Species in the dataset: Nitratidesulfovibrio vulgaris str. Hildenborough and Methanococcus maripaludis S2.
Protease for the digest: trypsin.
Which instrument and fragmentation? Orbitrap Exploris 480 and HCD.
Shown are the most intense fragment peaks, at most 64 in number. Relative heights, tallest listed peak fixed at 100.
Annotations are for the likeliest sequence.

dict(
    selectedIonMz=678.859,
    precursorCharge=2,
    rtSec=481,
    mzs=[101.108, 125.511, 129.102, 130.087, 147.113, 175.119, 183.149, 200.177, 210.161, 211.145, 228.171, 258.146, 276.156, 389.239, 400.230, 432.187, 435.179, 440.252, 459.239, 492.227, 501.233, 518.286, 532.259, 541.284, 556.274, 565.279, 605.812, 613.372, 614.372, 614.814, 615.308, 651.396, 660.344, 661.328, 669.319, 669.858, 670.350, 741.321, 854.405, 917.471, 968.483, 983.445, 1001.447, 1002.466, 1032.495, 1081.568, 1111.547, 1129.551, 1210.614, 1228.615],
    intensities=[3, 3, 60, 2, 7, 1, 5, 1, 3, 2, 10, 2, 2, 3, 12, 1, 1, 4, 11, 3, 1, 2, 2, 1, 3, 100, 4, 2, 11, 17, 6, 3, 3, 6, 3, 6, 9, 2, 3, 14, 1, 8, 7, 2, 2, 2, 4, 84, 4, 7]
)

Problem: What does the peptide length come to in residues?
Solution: Peptide length = 11 residues.

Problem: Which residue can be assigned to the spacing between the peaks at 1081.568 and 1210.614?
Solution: The difference is 129.046, which corresponds to glutamate (E), residue mass 129.043.

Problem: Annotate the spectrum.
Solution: {"147.11": "y1 +K", "276.16": "y2 +E", "389.24": "y3 +L", "518.29": "y4 +E", "917.47": "y7 +NRE", "459.24": "y7^2", "1032.50": "y8 +D", "1129.55": "y9 +P", "565.28": "y9^2", "1228.62": "y10 +V", "614.81": "y10^2", "228.17": "b2 +KV", "440.25": "b4 +PD", "968.48": "b8", "1081.57": "b9 +L", "541.28": "b9^2", "1210.61": "b10 +E", "605.81": "b10^2", "129.10": "y1-H2O", "130.09": "y1-NH3", "258.15": "y2-H2O", "1111.55": "y9-H2O", "556.27": "y9-H2O^2", "210.16": "b2-H2O", "211.15": "b2-NH3", "101.11": "a1", "200.18": "a2", "669.86": "precursor-H2O^2", "670.35": "precursor-NH3^2", "741.32": "int(PDNREE)"}

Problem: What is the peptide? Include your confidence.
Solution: KVPDNREELEK [0.99]

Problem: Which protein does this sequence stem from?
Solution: Molybdenum cofactor biosynthesis protein:MoeA N-terminal region, domain I and II:MoeA C-terminal, domain IV (MMP1619, Q6LWT7, Methanococcus maripaludis), residues 229 to 239.

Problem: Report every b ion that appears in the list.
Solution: b2, b4, b8, b9 and b10.

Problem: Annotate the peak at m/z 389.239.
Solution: m/z 389.239 is due to y3, that is, the last 3 residues (LEK), charge 1+.

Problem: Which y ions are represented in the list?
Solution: y1, y2, y3, y4, y7, y8, y9 and y10.